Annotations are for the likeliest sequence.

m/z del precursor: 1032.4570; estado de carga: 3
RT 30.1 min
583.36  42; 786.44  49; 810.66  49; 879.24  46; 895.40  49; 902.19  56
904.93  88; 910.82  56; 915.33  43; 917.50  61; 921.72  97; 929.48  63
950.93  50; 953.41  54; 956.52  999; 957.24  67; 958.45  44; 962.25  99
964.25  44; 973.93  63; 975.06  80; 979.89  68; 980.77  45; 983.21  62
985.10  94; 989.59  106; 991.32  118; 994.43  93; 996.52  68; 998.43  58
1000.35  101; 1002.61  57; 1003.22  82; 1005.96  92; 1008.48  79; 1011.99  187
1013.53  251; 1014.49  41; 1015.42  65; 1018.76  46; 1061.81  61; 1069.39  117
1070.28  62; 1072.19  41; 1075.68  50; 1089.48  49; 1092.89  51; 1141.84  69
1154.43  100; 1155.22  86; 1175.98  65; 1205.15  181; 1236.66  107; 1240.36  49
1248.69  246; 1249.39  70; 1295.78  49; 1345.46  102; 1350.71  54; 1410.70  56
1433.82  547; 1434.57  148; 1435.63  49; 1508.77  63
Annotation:
ion	m/z
y9	1075.68
y11	1350.71
y13	1508.77
y17++	989.59
y18++	1069.39
y20++	1154.43
y21++	1205.15
y22++	1248.69
y25++	1433.82
y25+++	956.52
b25++	1410.70
b24-H2O++ or b24-NH3++	1345.46
Top hit: QTPC(cam)LSTGIC(cam)GDC(cam)HSADC(cam)IC(cam)SNIVITR (90%)
Formula: C122H203N39O45S5; Theoretical neutral mass: 3094.3399 Da; Precursor mass error: +3.0 ppm; Matched intensity: 41%; Protein match: Lactate utilization protein (B2M23_00975, A0AAC9QRI2); Position in protein: 166-192; Taxon: Eubacterium limosum; Measured neutral mass: 3094.349 Da

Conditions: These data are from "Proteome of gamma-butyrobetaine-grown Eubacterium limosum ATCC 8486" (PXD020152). In terms of species, the sample is from Eubacterium limosum. The sample: strain: ATCC 8486; genome: CP019962.1; material: cells; treatment: gamma-butyrobetaine as growth substrate; dose: 50 mM; medium: defined anaerobic low salt medium. Cleavage enzyme: trypsin. Which instrument? Orbitrap Fusion. Fragments were measured at unit resolution, so match them within 0.5 m/z.